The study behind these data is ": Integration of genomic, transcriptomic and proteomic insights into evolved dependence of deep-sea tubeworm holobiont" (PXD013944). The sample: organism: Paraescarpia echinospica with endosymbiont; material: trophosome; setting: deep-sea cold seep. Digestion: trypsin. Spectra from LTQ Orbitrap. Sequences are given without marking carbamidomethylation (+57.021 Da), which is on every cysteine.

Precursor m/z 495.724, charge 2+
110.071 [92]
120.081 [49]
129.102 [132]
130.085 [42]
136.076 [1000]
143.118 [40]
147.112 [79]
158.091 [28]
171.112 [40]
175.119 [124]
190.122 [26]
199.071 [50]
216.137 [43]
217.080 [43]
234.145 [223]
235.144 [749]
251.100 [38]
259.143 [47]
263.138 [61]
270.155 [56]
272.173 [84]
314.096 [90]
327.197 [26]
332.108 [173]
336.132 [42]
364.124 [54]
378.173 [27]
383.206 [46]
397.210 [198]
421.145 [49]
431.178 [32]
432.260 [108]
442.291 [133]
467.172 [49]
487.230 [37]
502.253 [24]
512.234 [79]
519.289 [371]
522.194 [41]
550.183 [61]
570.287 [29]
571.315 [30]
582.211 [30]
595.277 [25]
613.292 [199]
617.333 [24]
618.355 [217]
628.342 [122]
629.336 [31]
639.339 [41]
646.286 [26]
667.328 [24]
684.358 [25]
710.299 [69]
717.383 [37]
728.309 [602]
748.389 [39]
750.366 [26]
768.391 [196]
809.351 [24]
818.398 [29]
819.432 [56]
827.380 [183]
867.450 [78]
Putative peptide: YVDTDYSK [very strong]
Modifications: none
Molecular formula: C44H63N9O17
Share of listed intensity explained: 58%
Backbone bonds with an ion: 7 of 7
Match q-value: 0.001
Measured neutral mass: 989.433 Da
Stretches of unproven order: none
Annotated peaks: 129.102 is y1-H2O; 130.085 is y1-NH3; 136.076 is Imm-Y; 147.112 is y1; 216.137 is y2-H2O; 234.145 is y2; 235.144 is a2; 263.138 is b2; 314.096 is DTD-H2O internal; 332.108 is DTD internal; 378.173 is b3; 397.210 is y3; 431.178 is VDTD internal; 512.234 is y4; 595.277 is y5-H2O; 613.292 is y5; 710.299 is y6-H2O; 728.309 is y6; 827.380 is y7